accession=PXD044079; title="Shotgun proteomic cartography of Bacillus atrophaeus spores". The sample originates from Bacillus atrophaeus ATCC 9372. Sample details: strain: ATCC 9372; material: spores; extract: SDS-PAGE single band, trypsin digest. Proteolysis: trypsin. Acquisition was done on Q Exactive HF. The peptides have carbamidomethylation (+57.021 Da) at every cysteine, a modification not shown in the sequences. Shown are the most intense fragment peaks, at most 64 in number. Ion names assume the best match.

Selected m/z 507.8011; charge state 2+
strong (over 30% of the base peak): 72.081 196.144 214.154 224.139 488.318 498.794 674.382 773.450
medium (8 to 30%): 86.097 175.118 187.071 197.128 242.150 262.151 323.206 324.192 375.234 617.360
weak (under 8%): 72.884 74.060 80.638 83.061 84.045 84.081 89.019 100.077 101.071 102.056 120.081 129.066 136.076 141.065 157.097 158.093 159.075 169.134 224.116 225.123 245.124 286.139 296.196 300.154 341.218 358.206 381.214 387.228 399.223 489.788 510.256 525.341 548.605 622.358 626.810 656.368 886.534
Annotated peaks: 175.118 y(1) | 262.151 y(2) | 375.234 y(3) | 488.318 y(4) | 617.360 y(5) | 674.382 y(6) | 773.450 y(7) | 387.228 y(7)^2 | 886.534 y(8) | 242.150 b(2) | 341.218 b(3) | 158.093 y(1)-17 | 245.124 y(2)-17 | 358.206 y(3)-17 | 656.368 y(6)-18 | 224.139 b(2)-18 | 225.123 b(2)-17 | 323.206 b(3)-18 | 324.192 b(3)-17 | 381.214 b(4)-17 | 510.256 b(5)-17 | 622.358 b(6)-18 | 101.071 a(1) | 214.154 a(2) | 498.794 precursor-18^2 | 157.097 int(VG) | 159.075 int(GE-28) | 187.071 int(GE) | 286.139 int(VGE) | 300.154 int(GEI) | 399.223 int(LVGE) | 72.081 imm. V | 84.045 imm. E-18 | 86.097 imm. L/I | 102.056 imm. E
Peptide: QLVGEILSR
Estimated confidence: almost certain
PTMs: none
Theoretical neutral mass: 1013.5869 Da
Precursor mass error: +0.7 ppm
Explained intensity: 85%
Source protein: Nucleoside diphosphate kinase (ndk, A0ABM5LXW5)
Protein positions: 16-24
Protein's organism: Bacillus atrophaeus
Precursor neutral mass: 1013.588 Da
Residues the ladder does not order: none